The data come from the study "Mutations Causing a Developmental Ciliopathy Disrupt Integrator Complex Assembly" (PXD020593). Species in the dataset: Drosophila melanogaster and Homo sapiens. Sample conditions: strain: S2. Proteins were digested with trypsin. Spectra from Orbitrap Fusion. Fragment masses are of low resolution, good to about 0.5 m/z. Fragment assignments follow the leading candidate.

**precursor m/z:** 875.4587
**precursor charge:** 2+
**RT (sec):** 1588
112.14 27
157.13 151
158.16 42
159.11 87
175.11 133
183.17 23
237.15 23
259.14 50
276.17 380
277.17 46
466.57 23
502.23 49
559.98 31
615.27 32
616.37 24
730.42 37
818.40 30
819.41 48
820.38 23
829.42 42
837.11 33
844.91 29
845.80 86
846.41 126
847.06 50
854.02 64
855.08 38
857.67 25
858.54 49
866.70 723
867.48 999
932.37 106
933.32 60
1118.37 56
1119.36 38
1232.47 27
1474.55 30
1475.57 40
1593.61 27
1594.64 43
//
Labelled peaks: 157.13: y1-H2O, 159.11: imm. W, 175.11: y1, 237.15: b2-NH3, 259.14: y2-NH3, 276.17: y2, 502.23: y4-NH3, 559.98: b9^2, 615.27: y5-NH3, 818.40: y6, 819.41: b7, 820.38: b7 13C, 866.70: parent-H2O^2, 932.37: b8, 933.32: b8 13C
Assignment: RPLSAYMLWLNETR, almost certain
PTMs: none
Backbone bonds with an ion: 5 of 13
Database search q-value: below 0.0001
Protein: High mobility group protein Z (HmgZ, Q06943)
Species: Drosophila melanogaster
Precursor neutral mass: 1748.903 Da
Residues the ladder does not order: R1-M7, L10-E12